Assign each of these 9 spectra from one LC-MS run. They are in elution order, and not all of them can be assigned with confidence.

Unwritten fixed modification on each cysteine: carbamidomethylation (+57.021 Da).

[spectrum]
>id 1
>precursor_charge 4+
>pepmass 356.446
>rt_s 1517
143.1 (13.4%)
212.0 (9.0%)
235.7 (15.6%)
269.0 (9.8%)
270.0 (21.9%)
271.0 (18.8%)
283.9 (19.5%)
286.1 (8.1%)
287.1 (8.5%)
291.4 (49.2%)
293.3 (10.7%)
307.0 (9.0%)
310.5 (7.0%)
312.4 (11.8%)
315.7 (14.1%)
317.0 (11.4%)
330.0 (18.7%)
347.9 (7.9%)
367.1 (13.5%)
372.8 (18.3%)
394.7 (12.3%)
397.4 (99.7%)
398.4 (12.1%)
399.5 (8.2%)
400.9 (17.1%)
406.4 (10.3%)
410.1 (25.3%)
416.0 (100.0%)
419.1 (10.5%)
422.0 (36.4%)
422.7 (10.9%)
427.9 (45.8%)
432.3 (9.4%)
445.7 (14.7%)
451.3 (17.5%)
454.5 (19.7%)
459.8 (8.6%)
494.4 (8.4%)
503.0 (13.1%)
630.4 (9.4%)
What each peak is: 291.4: y_4^2, 347.9: y_5^2 +I, 397.4: y_6^2 +V, 454.5: y_7^2 +N, 503.0: y_8^2 +P, 427.9: y_10^3 +M(ox)E, 143.1: b_2 +AA, 419.1: b_4 +M(ox)E, 630.4: b_6 +PN, 315.7: b_6^2, 422.0: b_8^2 +VI
Sequences that fit:
1. AAM(ox)EPNVIHIRR: confident, 99%
Chemical formula: C60H103N21O17S
Bond coverage: 6 of 11
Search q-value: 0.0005
Precursor neutral mass: 1421.755 Da
Order not shown by the fragments: M3-E4, H9-R12

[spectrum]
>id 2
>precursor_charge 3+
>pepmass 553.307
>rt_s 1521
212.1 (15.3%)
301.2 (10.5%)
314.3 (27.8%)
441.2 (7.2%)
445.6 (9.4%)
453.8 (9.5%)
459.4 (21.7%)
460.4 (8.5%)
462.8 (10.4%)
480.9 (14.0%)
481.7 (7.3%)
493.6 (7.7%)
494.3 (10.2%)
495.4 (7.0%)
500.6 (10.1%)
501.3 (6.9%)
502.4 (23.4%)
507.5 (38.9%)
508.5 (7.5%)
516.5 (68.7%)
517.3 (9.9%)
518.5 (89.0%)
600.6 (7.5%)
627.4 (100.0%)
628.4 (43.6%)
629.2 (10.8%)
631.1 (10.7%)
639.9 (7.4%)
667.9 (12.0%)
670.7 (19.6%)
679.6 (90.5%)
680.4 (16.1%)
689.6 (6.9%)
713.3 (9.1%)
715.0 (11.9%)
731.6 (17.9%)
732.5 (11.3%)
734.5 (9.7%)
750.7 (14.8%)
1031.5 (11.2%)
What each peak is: 459.4: y_4, 627.4: y_6 +PA, 314.3: y_6^2, 462.8: y_9^2 +PTV, 631.1: y_12^2 +HKA, 679.6: y_13^2 +P, 715.0: y_14^2 +A, 750.7: y_15^2 +A, 301.2: b_4, 734.5: b_8, 1031.5: b_11 +PTV, 516.5: b_11^2, 600.6: b_13^2 +PA, 441.2: y_4-18, 212.1: b_3-18, 507.5: b_11-18^2, 639.9: b_14-18^2, 460.4: y_4+i, 628.4: y_6+i
Sequences that fit:
1. ASAAPHKAPTVPAPSQK: fairly confident, 90%
Chemical formula: C73H120N22O22
Bond coverage: 7 of 16
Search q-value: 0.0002
Precursor neutral mass: 1656.899 Da
Order not shown by the fragments: A1-S2, H6-A8, P9-V11, P12-A13, P14-K17

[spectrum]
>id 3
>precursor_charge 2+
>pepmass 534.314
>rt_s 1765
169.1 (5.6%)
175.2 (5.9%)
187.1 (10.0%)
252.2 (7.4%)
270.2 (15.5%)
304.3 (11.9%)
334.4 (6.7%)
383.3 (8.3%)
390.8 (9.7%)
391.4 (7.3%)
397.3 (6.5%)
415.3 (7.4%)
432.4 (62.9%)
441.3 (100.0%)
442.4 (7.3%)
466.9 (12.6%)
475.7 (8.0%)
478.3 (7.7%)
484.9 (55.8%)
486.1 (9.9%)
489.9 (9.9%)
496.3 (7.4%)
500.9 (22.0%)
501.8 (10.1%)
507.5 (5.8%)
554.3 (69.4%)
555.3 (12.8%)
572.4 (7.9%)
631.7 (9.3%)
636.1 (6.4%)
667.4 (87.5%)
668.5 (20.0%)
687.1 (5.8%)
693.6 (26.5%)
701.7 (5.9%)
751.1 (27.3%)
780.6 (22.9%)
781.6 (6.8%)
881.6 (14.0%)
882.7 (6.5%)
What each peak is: 175.2: y_1 +R, 304.3: y_2 +E, 441.3: y_3 +H, 554.3: y_4 +L, 667.4: y_5 +L, 334.4: y_5^2, 780.6: y_6 +I, 390.8: y_6^2, 881.6: y_7 +T, 484.9: y_8^2 +S, 187.1: b_2 +VS, 432.4: y_7-18^2, 169.1: b_2-18, 270.2: b_3-18, 383.3: b_4-18, 496.3: b_5-18, 442.4: y_3+i, 555.3: y_4+i, 668.5: y_5+i, 781.6: y_6+i, 882.7: y_7+i
Sequences that fit:
1. VSTILLHER: confident, 99%
Chemical formula: C47H82N14O14
Bond coverage: 8 of 8
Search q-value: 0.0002
Precursor neutral mass: 1066.613 Da
Order not shown by the fragments: none

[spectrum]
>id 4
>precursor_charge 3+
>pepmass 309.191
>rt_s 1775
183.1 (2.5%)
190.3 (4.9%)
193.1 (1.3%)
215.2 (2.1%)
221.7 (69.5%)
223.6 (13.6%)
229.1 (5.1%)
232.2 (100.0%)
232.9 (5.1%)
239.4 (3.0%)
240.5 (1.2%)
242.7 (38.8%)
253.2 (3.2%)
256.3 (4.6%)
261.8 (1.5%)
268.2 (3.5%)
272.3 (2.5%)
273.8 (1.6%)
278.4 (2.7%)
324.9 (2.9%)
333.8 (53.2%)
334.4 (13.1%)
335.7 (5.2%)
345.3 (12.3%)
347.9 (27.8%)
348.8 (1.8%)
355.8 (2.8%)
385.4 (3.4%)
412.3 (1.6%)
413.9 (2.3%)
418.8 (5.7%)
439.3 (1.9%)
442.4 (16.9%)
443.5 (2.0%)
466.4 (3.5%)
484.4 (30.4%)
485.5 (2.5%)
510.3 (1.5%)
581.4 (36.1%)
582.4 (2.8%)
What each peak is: 232.2: y_2 +GR, 345.3: y_3 +I, 442.4: y_4 +P, 221.7: y_4^2, 413.9: y_7^2 +RLD, 256.3: b_2 +VR, 484.4: b_4 +LD, 242.7: b_4^2, 581.4: b_5 +P, 347.9: b_6^2 +I, 215.2: y_2-17, 466.4: b_4-18, 443.5: y_4+i, 485.5: b_4+i, 582.4: b_5+i
Sequences that fit:
1. VRLDPIGR: confident, 99%
Chemical formula: C40H72N14O11
Bond coverage: 5 of 7
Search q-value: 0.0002
Precursor neutral mass: 924.551 Da
Order not shown by the fragments: L3-D4, G7-R8

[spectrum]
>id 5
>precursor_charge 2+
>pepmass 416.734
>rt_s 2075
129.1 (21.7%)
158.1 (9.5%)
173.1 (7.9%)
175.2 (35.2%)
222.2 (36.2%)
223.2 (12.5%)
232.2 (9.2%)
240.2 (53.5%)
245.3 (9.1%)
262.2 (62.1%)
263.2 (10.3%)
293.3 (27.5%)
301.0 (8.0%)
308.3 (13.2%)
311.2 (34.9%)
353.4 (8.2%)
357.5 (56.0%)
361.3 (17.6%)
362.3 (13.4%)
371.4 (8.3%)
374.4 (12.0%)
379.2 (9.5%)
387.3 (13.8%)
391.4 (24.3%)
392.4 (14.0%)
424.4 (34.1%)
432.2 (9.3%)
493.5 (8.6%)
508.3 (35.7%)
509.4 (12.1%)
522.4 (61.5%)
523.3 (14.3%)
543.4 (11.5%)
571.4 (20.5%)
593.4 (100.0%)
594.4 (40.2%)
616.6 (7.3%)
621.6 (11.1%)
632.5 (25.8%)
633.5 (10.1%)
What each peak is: 175.2: y_1 +R, 262.2: y_2 +S, 522.4: y_4 +LF, 593.4: y_5 +A, 361.3: y_6^2 +K, 240.2: b_2 +(pyro)-QK, 311.2: b_3 +A, 424.4: b_4 +L, 571.4: b_5 +F, 222.2: b_2-18, 293.3: b_3-18, 543.4: a_5, 523.3: y_4+i, 594.4: y_5+i
Sequences that fit:
1. (pyro)-QKALFSR: fairly confident, 85%
Chemical formula: C38H61N11O10
Bond coverage: 6 of 6
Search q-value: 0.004
Precursor neutral mass: 831.453 Da
Order not shown by the fragments: none

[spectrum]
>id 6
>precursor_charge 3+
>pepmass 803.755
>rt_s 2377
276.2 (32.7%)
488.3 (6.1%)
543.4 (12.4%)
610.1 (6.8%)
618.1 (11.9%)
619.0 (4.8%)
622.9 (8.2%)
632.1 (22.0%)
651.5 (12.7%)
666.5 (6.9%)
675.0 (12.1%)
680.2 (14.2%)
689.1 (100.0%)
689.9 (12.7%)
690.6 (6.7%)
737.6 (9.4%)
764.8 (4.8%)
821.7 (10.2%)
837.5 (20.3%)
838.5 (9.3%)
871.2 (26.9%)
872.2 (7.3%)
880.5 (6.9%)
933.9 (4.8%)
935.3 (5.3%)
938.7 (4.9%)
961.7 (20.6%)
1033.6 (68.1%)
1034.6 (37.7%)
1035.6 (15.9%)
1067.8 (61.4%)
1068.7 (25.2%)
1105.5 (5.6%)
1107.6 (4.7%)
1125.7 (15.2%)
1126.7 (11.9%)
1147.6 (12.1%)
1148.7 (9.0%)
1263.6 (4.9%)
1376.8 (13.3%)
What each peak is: 276.2: y_2 +TR, 488.3: y_4 +PD, 651.5: y_5 +Y, 837.5: y_7 +SV, 1033.6: y_9 +PV, 1147.6: y_10 +N, 933.9: y_17^2, 1105.5: y_20^2 +VSR, 543.4: b_5, 1125.7: b_11, 632.1: b_12^2 +H, 1376.8: b_13 +N, 689.1: b_13^2, 961.7: b_18^2, 1067.8: b_20^2 +PD, 1107.6: b_11-18, 622.9: b_12-18^2, 821.7: b_16-18^2, 871.2: b_17-18^2, 680.2: b_13-18^2 or b_13-17^2, 737.6: b_14^2 or b_7, 838.5: y_7+i, 1034.6: y_9+i, 1126.7: b_11+i
Sequences that fit:
1. ISVSRPPVTSTHNPVSVYPDTR: confident, 99%
Chemical formula: C105H169N31O34
Bond coverage: 9 of 21
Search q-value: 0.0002
Precursor neutral mass: 2408.243 Da
Order not shown by the fragments: I1-S2, V3-R5, P6-T11, P14-V15, S16-V17, P19-D20, T21-R22

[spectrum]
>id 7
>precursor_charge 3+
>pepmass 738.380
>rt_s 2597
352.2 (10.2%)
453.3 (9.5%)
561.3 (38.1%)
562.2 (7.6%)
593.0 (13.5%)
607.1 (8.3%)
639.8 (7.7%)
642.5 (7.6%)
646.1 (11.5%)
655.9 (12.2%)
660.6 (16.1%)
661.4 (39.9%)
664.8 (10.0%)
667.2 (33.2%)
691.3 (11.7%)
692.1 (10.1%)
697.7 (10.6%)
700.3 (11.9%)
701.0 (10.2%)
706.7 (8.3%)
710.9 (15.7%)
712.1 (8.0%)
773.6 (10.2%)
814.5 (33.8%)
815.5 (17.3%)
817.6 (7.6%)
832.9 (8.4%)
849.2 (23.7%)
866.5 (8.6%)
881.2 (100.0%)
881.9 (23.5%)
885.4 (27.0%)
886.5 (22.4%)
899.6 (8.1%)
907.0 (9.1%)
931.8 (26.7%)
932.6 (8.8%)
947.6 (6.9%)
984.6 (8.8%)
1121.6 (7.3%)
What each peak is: 814.5: y_7, 885.4: y_8 +A, 984.6: y_9 +V, 1121.6: y_10 +H, 561.3: y_10^2, 881.2: y_16^2, 931.8: y_17^2 +T, 667.2: y_18^3 +H, 352.2: b_3 +TLH, 453.3: b_4 +T, 664.8: b_12^2, 655.9: b_12-18^2, 700.3: b_13^2 or y_6-17, 815.5: y_7+i
Sequences that fit:
1. TLHTPPM(ox)NLAHVAPPASTWR: fairly confident, 90%
Chemical formula: C99H153N29O27S
Bond coverage: 7 of 19
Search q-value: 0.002
Precursor neutral mass: 2212.118 Da
Order not shown by the fragments: T1-L2, P5-A10, P14-R20

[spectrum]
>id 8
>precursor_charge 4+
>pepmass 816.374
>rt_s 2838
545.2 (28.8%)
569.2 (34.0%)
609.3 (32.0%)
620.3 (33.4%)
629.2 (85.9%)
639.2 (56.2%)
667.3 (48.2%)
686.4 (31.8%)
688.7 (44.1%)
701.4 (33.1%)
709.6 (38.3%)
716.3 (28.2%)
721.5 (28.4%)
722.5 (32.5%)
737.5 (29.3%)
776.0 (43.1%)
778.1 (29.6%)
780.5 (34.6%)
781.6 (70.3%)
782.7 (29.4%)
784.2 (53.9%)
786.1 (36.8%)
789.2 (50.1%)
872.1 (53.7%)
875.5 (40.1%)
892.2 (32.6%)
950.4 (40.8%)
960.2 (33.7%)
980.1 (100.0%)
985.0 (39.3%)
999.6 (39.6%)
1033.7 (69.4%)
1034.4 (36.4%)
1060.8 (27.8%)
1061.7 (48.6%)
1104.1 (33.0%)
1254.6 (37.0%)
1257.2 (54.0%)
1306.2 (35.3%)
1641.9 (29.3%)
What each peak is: none made
Sequences that fit: unidentified
Precursor neutral mass: 3261.467 Da

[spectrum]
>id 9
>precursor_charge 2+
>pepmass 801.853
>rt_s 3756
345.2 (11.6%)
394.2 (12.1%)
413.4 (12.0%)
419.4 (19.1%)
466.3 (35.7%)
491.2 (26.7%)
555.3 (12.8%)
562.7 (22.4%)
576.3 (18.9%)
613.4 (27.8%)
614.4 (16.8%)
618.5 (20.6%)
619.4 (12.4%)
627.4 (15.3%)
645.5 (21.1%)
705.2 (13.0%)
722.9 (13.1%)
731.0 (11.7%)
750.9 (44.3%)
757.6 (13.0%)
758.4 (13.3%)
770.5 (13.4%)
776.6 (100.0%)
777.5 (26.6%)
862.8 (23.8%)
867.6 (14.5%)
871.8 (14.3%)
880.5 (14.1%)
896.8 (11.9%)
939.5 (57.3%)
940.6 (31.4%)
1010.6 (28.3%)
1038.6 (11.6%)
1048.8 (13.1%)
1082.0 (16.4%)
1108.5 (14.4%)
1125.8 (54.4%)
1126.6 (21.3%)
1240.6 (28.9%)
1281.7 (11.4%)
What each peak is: none made
Sequences that fit: unknown
Precursor neutral mass: 1601.691 Da

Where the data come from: Sample species: Sus scrofa domesticus. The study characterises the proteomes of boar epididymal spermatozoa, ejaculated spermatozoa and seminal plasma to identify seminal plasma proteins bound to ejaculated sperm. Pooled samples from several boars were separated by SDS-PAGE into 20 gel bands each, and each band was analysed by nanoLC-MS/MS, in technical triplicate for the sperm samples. Sample conditions: strain: Pietrain; material: ejaculated spermatozoa; health: mature fertile; fraction: gel band 3; extract: SDS extraction, SDS-PAGE in-gel tryptic digest. The protease used was trypsin. The instrument in this experiment was LTQ Orbitrap Velos; ions were fragmented by CID. The fragment scans are low resolution (about ±0.5 m/z).